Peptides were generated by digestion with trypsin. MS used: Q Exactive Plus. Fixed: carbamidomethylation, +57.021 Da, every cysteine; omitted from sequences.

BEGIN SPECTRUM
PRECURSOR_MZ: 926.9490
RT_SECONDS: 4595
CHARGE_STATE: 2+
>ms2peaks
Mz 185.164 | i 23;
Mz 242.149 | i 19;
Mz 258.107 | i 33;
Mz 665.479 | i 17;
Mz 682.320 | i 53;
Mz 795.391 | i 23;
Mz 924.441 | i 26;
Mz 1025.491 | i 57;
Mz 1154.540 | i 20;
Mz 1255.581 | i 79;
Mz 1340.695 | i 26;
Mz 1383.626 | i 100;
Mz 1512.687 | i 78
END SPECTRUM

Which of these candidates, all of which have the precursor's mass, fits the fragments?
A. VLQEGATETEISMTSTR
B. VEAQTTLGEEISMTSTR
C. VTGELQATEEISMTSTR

Answer: A
The counts of b and y ions that match are 8 for A, 3 for B and 4 for C.

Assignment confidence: firm
Ion assignments: a(2) (185.164), internal LQ (242.149), internal QE (258.107), y(6) (682.320), y(7) (795.391), y(8) (924.441), y(9) (1025.491), y(10) (1154.540), y(11) (1255.581), y(13) (1383.626), y(14) (1512.687)